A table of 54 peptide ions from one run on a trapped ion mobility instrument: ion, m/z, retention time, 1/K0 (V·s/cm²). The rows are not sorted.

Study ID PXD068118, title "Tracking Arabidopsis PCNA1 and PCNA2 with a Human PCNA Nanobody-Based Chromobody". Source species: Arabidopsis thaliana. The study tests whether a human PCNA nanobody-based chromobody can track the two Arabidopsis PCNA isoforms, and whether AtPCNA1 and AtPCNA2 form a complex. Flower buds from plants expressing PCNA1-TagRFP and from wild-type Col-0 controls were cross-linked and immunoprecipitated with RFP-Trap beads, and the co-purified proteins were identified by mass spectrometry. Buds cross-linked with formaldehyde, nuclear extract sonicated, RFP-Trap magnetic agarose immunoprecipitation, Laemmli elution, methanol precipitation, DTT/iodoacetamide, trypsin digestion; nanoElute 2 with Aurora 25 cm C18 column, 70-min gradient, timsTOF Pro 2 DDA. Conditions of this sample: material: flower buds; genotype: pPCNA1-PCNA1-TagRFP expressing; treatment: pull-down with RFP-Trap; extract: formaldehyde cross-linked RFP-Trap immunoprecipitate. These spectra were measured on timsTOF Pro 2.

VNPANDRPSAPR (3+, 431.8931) RT 11.9 min; 1/K0 = 0.775
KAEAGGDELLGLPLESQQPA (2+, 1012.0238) RT 61.7 min; 1/K0 = 1.177
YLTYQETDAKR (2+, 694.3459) RT 14.6 min; 1/K0 = 0.980
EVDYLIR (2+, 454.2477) RT 32.8 min; 1/K0 = 0.806
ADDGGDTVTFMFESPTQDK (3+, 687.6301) RT 56.1 min; 1/K0 = 0.892
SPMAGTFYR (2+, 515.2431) RT 25.7 min; 1/K0 = 0.828
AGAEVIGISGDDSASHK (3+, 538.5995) RT 21.5 min; 1/K0 = 0.790
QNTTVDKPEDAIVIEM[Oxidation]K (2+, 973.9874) RT 28.4 min; 1/K0 = 1.150
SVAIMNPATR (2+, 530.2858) RT 25.3 min; 1/K0 = 0.849
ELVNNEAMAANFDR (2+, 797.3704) RT 37.6 min; 1/K0 = 1.039
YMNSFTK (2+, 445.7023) RT 17.7 min; 1/K0 = 0.803
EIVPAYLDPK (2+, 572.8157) RT 44.1 min; 1/K0 = 0.904
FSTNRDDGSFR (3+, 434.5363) RT 14.3 min; 1/K0 = 0.765
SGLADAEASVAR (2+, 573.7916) RT 22.2 min; 1/K0 = 0.875
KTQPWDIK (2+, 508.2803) RT 21.7 min; 1/K0 = 0.831
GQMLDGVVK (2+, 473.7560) RT 27.8 min; 1/K0 = 0.812
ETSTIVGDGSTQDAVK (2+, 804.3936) RT 19.0 min; 1/K0 = 1.038
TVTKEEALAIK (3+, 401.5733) RT 18.9 min; 1/K0 = 0.763
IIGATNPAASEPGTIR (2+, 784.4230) RT 28.1 min; 1/K0 = 1.028
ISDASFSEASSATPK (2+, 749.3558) RT 22.8 min; 1/K0 = 1.024
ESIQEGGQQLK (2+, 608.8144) RT 14.2 min; 1/K0 = 0.904
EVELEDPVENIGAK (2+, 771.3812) RT 45.2 min; 1/K0 = 1.012
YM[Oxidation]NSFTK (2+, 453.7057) RT 17.6 min; 1/K0 = 0.812
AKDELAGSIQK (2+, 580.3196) RT 14.3 min; 1/K0 = 0.895
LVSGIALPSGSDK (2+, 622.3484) RT 38.0 min; 1/K0 = 0.917
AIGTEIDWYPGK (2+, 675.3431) RT 50.0 min; 1/K0 = 0.977
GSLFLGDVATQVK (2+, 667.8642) RT 54.9 min; 1/K0 = 0.993
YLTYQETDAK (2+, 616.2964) RT 17.3 min; 1/K0 = 0.944
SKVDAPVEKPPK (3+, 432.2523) RT 12.1 min; 1/K0 = 0.770
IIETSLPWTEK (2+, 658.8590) RT 51.4 min; 1/K0 = 0.940
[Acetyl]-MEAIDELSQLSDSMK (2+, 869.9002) RT 78.8 min; 1/K0 = 1.166
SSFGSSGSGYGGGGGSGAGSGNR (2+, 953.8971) RT 13.1 min; 1/K0 = 1.100
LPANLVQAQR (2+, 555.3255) RT 25.6 min; 1/K0 = 0.877
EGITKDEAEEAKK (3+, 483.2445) RT 11.5 min; 1/K0 = 0.772
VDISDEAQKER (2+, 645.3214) RT 13.2 min; 1/K0 = 0.962
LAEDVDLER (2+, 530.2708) RT 23.3 min; 1/K0 = 0.853
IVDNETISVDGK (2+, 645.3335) RT 22.5 min; 1/K0 = 0.932
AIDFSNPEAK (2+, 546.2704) RT 25.0 min; 1/K0 = 0.855
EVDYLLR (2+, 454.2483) RT 32.7 min; 1/K0 = 0.793
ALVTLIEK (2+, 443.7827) RT 42.1 min; 1/K0 = 0.807
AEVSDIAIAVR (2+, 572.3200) RT 39.7 min; 1/K0 = 0.887
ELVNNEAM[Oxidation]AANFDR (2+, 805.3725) RT 25.8 min; 1/K0 = 1.028
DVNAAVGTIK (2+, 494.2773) RT 21.7 min; 1/K0 = 0.846
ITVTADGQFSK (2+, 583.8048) RT 22.6 min; 1/K0 = 0.879
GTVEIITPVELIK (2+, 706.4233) RT 70.7 min; 1/K0 = 0.992
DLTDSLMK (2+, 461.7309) RT 35.6 min; 1/K0 = 0.818
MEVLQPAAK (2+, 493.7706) RT 22.6 min; 1/K0 = 0.842
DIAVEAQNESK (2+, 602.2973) RT 15.1 min; 1/K0 = 0.879
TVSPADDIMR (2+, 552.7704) RT 27.4 min; 1/K0 = 0.837
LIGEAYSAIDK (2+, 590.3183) RT 32.0 min; 1/K0 = 0.904
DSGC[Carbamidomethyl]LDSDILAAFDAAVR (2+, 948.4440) RT 77.5 min; 1/K0 = 1.136
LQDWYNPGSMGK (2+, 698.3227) RT 37.2 min; 1/K0 = 0.963
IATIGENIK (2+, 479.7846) RT 23.4 min; 1/K0 = 0.824
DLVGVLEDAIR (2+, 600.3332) RT 75.6 min; 1/K0 = 0.911